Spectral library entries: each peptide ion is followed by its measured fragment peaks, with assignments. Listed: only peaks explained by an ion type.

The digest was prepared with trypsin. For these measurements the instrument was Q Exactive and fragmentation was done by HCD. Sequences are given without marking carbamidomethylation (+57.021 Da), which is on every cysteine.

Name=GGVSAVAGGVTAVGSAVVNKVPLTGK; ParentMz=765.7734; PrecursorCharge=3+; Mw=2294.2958
MZ             Intensity [%]  assignment
--------------------------------------------
515.319        100            y5
305.183        33             y3
1269.754       33             y13
354.178        28             b5-H2O
372.188        21             b5
240.134        21             VSA-H2O internal
315.166        18             GVSA internal
214.119        18             b3
955.596        17             y9
258.145        17             VSA internal
344.194        16             a5
285.156        16             VAGG internal
614.385        15             y6
856.528        14             y8
204.134        12             y2
497.313        12             y5-H2O
187.108        11             y2-NH3
312.195        11             PLT internal
1369.827       11             y14+i
301.152        10             b4
1368.817       10             y14
329.182        9              SAVA internal
226.119        9              GVS-H2O internal
283.141        9              b4-H2O
342.214        8              VNK internal
186.124        8              a3
1439.857       8              y15
369.212        8              PLTG internal
244.129        8              GVS internal
1212.734       8              y12
313.189        7              VVN internal
1125.691       7              y11
1054.662       7              y10
742.485        7              y7
287.171        6              y3-H2O
453.245        6              b6-H2O
1540.899       6              y16
770.962        6              y16²⁺
471.258        5              b6
542.297        3              b7
END
Reliability: 99%

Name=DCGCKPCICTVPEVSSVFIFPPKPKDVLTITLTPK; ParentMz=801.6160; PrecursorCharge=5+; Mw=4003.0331
MZ             Intensity [%]  assignment
--------------------------------------------
824.508        100            y15²⁺
244.166        99             y2
326.171        56             VPE internal
226.155        41             y2-H2O
276.065        40             b2
323.208        38             PPK internal
345.213        32             y3
1325.800       29             y12
413.203        29             PEVS internal
1351.517       29             b11
1028.118       28             y18²⁺
878.294        28             b7
1648.019       27             y15
991.374        24             b8
898.546        23             y16²⁺+i
371.175        21             PCI internal
898.038        18             y16²⁺
773.480        16             y7
559.346        15             y5
617.724        13             b10-H2O²⁺
815.499        13             y15-H2O²⁺
621.211        13             b5
248.069        13             a2
1253.455       12             b10+i
1550.946       12             y14
1252.455       12             b10
599.305        12             PEVSSV internal
298.177        11             TVP internal
1082.642       11             y10-H2O
493.117        7              b4
775.982        7              y14²⁺
496.194        7              b8²⁺
985.627        7              y9
531.203        7              PCIC internal
500.234        7              PEVSS internal
421.208        7              SSVF internal
1164.673       6              y21²⁺
767.471        6              y14-NH3²⁺
499.269        6              KPCI internal
626.736        6              b10²⁺
1214.227       6              y22²⁺
334.175        6              SVF internal
END
Reliability: 99%